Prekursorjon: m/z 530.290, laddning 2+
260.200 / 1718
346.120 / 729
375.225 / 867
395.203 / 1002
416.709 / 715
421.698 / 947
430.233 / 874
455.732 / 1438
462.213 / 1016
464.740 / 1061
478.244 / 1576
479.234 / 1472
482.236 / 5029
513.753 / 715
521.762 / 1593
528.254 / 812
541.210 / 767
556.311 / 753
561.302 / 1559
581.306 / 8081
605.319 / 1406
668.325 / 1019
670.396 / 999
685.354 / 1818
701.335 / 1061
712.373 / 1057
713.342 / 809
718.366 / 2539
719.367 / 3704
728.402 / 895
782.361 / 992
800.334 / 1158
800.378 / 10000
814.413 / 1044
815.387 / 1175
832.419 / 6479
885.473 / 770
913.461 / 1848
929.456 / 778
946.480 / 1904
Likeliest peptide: AVQVGTEDLK
Match probability: 0.60
Measured neutral mass: 1058.565 Da
Matched peaks: y2+ at 260.200; y3+ at 375.225; b6+ at 556.311; y5+ at 605.319; b7-NH3+ at 668.325; b7+ at 685.354; b8-H2O+ at 782.361; b8+ at 800.378; a9+ at 885.473; b9+ at 913.461

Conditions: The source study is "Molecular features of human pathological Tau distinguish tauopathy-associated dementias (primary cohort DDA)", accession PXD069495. The analysed material came from Homo sapiens. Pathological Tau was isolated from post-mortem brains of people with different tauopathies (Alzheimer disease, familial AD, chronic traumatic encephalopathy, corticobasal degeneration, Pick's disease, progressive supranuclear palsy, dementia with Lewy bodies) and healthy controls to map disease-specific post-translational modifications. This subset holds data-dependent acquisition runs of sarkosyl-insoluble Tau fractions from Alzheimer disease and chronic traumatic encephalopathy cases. Cortex homogenised, sarkosyl-insoluble fraction isolated by ultracentrifugation, FASP trypsin digestion with acrylamide alkylation, C18 desalting; nanoElute C18 90 min gradient on timsTOF Pro in DDA-PASEF mode. Sample details: material: cerebral cortex; clinical group: Alzheimer disease; extract: sarkosyl-insoluble fraction. Proteolysis: trypsin. Spectra were acquired on timsTOF Pro.